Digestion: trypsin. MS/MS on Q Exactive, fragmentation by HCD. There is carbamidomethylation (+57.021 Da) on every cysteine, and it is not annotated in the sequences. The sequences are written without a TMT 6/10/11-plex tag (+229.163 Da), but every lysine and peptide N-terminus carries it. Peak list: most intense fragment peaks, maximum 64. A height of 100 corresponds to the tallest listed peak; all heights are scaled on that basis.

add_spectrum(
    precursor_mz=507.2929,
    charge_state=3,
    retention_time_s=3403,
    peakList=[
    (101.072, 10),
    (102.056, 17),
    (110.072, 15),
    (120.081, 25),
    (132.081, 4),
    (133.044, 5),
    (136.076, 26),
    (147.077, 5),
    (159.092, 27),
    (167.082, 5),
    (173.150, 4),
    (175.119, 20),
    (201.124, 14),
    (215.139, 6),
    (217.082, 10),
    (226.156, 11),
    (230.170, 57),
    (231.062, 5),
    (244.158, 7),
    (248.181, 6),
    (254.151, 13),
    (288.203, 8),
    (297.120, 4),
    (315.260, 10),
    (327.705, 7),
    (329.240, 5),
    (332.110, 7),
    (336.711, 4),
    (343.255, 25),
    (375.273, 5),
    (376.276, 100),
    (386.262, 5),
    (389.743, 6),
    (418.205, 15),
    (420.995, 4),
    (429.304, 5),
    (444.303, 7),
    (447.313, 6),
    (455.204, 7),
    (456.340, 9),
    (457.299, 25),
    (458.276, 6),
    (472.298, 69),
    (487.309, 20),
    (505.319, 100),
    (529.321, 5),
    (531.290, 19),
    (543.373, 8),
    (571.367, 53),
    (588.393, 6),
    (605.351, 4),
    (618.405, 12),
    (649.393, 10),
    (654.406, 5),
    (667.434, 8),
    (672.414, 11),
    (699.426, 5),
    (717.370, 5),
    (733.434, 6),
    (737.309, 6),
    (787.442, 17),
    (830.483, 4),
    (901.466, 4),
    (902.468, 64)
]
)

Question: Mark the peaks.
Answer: 376.276 y1 +K, 505.319 y2 +E, 618.405 y3 +L, 733.434 y4 +D, 343.255 b1 +L, 472.298 b2 +E, 571.367 b3 +V, 672.414 b4 +T, 787.442 b5 +D, 902.468 b6 +D, 487.309 y2-H2O, 244.158 y2-H2O++, 654.406 b4-H2O, 315.260 a1, 444.303 a2, 543.373 a3, 201.124 internal VT, 217.082 internal TD, 231.062 internal DD, 332.110 internal TDD, 102.056 Imm-E, 230.170 tag ion

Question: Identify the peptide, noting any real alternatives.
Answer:
* LEVTDDLEK (0.99)